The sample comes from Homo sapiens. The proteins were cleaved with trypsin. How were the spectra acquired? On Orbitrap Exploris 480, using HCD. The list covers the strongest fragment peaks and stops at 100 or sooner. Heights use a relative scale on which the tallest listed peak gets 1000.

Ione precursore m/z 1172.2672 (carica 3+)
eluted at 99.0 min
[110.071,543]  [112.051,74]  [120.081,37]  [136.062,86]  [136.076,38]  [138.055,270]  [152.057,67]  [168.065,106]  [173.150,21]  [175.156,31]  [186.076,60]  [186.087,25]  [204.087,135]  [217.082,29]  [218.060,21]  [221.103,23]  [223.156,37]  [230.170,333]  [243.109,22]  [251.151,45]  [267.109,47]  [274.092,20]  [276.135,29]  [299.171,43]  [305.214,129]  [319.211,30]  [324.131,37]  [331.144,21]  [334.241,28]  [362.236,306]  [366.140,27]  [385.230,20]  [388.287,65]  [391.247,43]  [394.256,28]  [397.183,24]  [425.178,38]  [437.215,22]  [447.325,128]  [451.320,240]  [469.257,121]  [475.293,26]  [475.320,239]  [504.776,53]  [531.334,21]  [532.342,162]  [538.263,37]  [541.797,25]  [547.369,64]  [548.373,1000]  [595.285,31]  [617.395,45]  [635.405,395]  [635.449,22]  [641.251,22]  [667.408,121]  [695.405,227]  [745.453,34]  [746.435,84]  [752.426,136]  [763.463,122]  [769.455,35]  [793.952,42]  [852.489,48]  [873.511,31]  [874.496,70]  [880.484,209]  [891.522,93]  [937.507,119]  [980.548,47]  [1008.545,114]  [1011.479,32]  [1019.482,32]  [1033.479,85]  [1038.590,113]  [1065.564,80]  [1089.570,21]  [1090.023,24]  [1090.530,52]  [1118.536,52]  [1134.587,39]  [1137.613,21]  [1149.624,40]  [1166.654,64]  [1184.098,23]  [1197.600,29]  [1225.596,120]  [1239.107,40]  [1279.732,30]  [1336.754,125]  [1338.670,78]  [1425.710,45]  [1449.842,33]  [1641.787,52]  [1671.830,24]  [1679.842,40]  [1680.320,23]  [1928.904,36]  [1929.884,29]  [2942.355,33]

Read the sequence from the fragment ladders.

Precursor record: m/z 1172.2672 | charge 3+ | neutral mass 3513.780 Da.

Reading from the C-terminal end, the y series starts at water plus a proton (19.018):
y1 451.320: +432.302 = K(+304.21)
y2 548.373: +97.053 = P
y3 635.405: +87.032 = S
y4 763.463: +128.058 = Q
y5 891.522: +128.059 = Q
y6 1038.590: +147.068 = F
y7 1166.654: +128.064 = Q
y8 1279.732: +113.078 = L/I
y9 1336.754: +57.022 = G
y10 1449.842: +113.088 = L/I
Remaining mass between the last y ion and MH+: 2064.95 = an unresolved gap

The b-ion series, read from the N-terminus, with a start of 1.007 (one proton):
b1 362.236: +361.229 = G with the terminal +304.21
b2 475.320: +113.084 = L/I
b3 532.342: +57.022 = G
b4 695.405: +163.063 = Y
b5 752.426: +57.021 = G
b6 880.484: +128.058 = Q
b7 937.507: +57.023 = G
b8 1008.545: +71.038 = A
b9 1065.564: +57.019 = G
b10 1225.596: +160.032 = C(+57.02)
b11 1338.670: +113.074 = L/I
b12 1425.710: +87.040 = S
b14 1641.787: +216.077 = maybe D + T, or E + S; order not shown
b? 1928.904: +287.117 = maybe T + W; order not shown

The complement of y 1449.842 lies 137.05 from b 1928.904: H

That gives [TMTpro]-GLGYGQGAGC[Carbamidomethyl]LS[216.077 Da][287.117 Da]HLGLQFQQSPK[TMTpro]; these steps do not settle the rest. Any L could be I.

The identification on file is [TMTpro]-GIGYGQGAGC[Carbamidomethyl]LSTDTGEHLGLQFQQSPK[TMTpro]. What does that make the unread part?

216.077: TD, 216.075 by calculation
287.117: TGE, 287.112 by calculation
The peptide's calculated mass is 3513.781 Da.

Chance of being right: 99%
Annotated peaks: immonium H = 110.071 | immonium F = 120.081 | immonium Y = 136.076 | internal-GQ = 186.087 | internal-TD = 217.082 | internal-GC[Carbamidomethyl] = 218.060 | internal-HL-CO = 223.156 | internal-GQG = 243.109 | internal-HL = 251.151 | internal-EH = 267.109 | internal-QF = 276.135 | internal-GLQ = 299.171 | cleaved tag = 305.214 | internal-GEH = 324.131 | internal-GC[Carbamidomethyl]L = 331.144 | a(1)+ = 334.241 | b(1)+ = 362.236 | internal-TGEH = 425.178 | internal-GEHL = 437.215 | a(2)+ = 447.325 | y(1)+ = 451.320 | b(2)+ = 475.320 | b(3)+ = 532.342 | y(2)+ = 548.373 | y(3)-H2O+ = 617.395 | y(3)+ = 635.405 | a(4)+ = 667.408 | b(4)+ = 695.405 | y(4)-H2O+ = 745.453 | y(4)-NH3+ = 746.435 | b(5)+ = 752.426 | y(4)+ = 763.463 | y(11)++ = 793.952 | a(6)+ = 852.489 | y(5)-H2O+ = 873.511 | y(5)-NH3+ = 874.496 | b(6)+ = 880.484 | y(5)+ = 891.522 | b(7)+ = 937.507 | a(8)+ = 980.548 | b(8)+ = 1008.545 | b(18)++ = 1033.479 | y(6)+ = 1038.590 | b(9)+ = 1065.564 | b(19)++ = 1090.023 | b(19)++ iso1 = 1090.530 | b(20)++ = 1118.536 | y(7)-NH3+ = 1149.624 | y(7)+ = 1166.654 | a(10)+ = 1197.600 | b(10)+ = 1225.596 | b(22)++ = 1239.107 | y(8)+ = 1279.732 | y(9)+ = 1336.754 | b(11)+ = 1338.670 | b(12)+ = 1425.710 | y(10)+ = 1449.842 | b(14)+ = 1641.787 | b(17)+ = 1928.904